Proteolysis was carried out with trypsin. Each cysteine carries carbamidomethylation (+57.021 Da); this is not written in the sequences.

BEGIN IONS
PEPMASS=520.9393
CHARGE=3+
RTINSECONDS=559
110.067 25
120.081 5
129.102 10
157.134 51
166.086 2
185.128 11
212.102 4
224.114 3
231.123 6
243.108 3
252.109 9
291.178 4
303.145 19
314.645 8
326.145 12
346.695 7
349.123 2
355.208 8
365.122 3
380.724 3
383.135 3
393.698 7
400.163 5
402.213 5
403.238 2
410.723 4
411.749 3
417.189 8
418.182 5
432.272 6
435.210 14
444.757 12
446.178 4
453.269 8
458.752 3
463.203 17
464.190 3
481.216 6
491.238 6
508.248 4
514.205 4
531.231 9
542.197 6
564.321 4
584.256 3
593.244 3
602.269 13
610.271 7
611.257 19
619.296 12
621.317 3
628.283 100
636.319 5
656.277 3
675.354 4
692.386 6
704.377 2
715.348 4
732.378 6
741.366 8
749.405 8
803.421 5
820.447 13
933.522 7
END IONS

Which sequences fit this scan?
{"AIKHNQQIPNNHF": "99%"}

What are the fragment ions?
y(5)	628.28
a(2)	157.13
y(2)	303.15
y(5)-NH3	611.26
internal PNNH	463.20
b(7)	820.45
internal PNN	326.15
b(2)	185.13
internal HN	252.11
y(4)	531.23
y(3)	417.19
y(5)^2	314.65
y(6)	741.37
b(6)^2	346.70
b(8)	933.52
b(6)	692.39
b(4)-H2O	432.27
imm. F	120.08
b(7)-NH3	803.42
y(3)-NH3	400.16
b(7)-NH3^2	402.21
internal PN	212.10
b(6)-NH3	675.35
b(7)^2	410.72
y(4)-NH3	514.21
b(5)	564.32
b(11)-NH3^2	621.32
internal HN-CO	224.11
b(8)-NH3^2	458.75
internal NQ	243.11
y(1)	166.09